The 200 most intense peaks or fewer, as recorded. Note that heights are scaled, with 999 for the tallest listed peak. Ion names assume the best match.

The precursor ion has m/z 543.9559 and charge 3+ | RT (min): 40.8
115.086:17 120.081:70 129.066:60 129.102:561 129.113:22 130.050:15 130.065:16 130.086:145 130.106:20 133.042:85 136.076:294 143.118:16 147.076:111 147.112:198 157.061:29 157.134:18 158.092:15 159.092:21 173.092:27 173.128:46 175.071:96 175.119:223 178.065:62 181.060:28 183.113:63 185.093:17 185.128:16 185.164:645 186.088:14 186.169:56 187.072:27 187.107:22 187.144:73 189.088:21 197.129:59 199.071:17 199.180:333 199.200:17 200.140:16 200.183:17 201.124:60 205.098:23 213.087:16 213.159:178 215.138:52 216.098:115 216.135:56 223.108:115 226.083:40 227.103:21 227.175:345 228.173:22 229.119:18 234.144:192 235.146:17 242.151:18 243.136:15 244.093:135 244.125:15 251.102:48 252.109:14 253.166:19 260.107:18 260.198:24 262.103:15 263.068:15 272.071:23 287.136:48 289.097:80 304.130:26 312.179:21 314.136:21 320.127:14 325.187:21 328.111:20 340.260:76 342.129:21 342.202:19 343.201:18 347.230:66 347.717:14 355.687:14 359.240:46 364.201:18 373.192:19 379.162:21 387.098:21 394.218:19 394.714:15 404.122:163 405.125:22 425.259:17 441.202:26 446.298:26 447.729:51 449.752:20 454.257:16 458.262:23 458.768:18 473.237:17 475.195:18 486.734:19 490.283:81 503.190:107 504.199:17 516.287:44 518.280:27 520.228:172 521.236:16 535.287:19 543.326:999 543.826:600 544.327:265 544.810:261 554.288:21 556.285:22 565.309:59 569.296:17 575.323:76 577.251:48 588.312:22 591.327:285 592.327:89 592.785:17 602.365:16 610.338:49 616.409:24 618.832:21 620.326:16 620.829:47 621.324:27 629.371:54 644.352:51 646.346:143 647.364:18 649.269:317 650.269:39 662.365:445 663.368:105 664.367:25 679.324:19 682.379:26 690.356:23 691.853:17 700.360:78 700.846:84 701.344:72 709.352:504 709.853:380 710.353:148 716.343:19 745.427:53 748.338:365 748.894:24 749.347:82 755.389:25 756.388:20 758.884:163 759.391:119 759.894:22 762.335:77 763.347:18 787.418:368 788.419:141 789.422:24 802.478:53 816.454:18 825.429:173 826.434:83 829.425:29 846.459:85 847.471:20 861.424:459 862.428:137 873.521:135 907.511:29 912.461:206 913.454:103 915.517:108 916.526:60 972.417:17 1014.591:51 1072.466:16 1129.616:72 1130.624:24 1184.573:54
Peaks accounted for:
- y1, 147.11
- y2, 234.14
- y3, 347.23
- y4, 446.30
- y6, 690.36
- y7, 787.42
- y7++, 394.22
- y8, 915.52
- y8++, 458.26
- y9, 1014.59
- y10, 1129.62
- y10++, 565.31
- y12++, 709.35
- y12+++, 473.24
- y13++, 758.88
- b2, 213.16
- b3, 373.19
- b10, 1184.57
- b10++, 592.79
- y1-H2O, 129.10
- y1-NH3, 130.09
- y2-H2O, 216.14
- y4-NH3++, 215.14
- y8-NH3++, 449.75
- y11-H2O++, 620.33
- y11-NH3++, 620.83
- y12-H2O++, 700.36
- y12-NH3++, 700.85
- b7-H2O, 825.43
- a2, 185.16
- internal-PDE, 342.13
- internal-EVL, 342.20
- internal-DVK, 343.20
- internal-C[+57.0215]QD, 404.12
- internal-PDEV, 441.20
- internal-VC[+57.0215]QD, 503.19
- imm(C(cam)), 133.04
- a2 13C, 186.17
- y2 13C, 235.15
- internal-C[+57.0215]QD 13C, 405.13
- y12-NH3++ 13C, 701.34
- y12++ 13C, 709.85
- y12++ 13C2, 710.35
- y13++ 13C, 759.39
- y13++ 13C2, 759.89
- y7 13C, 788.42
- y7 13C2, 789.42
- b7-H2O 13C, 826.43
- y8 13C, 916.53
- y10 13C, 1130.62
Proposed peptides:
#1 LVC[+57.0215]QDVKPDEVLSK: 0.99
Error: +0.9 ppm
Explained intensity: 36%
Bonds covered: 12 of 13
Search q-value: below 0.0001
Organism: Nasonia vitripennis
Measured neutral mass: 1628.846 Da
Probably mixed in: SSSYATMALR [z=2] - b2 175.07, y1 175.12, b3 262.10, y3 359.24, y4 490.28, y5 591.33, y6 662.37, y8 912.46

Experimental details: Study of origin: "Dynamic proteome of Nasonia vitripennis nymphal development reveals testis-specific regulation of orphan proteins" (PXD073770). Material from Nasonia vitripennis was analysed. Proteolysis: trypsin. Spectra from Q Exactive HF.